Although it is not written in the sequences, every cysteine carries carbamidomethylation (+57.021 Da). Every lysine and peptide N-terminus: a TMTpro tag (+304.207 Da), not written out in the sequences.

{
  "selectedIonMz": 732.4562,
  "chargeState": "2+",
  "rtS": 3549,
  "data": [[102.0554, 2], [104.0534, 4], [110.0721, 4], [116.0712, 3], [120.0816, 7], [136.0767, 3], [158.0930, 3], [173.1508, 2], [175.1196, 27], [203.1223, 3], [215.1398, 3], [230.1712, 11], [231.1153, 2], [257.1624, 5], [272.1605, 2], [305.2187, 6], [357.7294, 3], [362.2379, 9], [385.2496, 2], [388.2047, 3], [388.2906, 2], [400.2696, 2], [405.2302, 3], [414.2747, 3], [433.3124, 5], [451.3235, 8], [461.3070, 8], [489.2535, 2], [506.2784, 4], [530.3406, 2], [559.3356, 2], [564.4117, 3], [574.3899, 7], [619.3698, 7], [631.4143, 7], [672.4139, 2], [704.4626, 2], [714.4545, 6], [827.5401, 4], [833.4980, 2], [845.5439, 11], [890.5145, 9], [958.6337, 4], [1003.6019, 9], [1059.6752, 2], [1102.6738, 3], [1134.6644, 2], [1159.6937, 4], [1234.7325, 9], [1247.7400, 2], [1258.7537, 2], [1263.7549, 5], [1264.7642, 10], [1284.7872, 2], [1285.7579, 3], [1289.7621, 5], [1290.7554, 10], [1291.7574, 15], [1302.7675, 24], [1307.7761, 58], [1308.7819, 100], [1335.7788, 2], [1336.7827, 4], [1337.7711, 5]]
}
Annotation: 175.1196 y1; 405.2302 y3; 506.2784 y4; 619.3698 y5; 833.4980 y7; 890.5145 y8; 1003.6019 y9; 1102.6738 y10; 362.2379 b1; 461.3070 b2; 574.3899 b3; 631.4143 b4; 845.5439 b6; 958.6337 b7; 1059.6752 b8; 158.0930 y1-NH3; 257.1624 y2-NH3; 388.2047 y3-NH3; 489.2535 y4-NH3; 714.4545 b5-H2O; 827.5401 b6-H2O; 433.3124 a2; 272.1605 int LGT; 385.2496 int LGTI; 104.0534 imm(M); 305.2187 whole tag
Putative peptide: GVLGTILTMVR
Posterior probability: 99%
Not ruled out: -
Mods: only the fixed ones
Molecular formula: C59[13C]7H119N15[15N]2O17S
Matched intensity: 32%
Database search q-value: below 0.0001

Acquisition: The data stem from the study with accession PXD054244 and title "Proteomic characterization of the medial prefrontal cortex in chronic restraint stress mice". Sample species: Mus musculus. Recorded for this sample: material: medial prefrontal cortex. Digestion: trypsin. Source instrument: Orbitrap Fusion Lumos.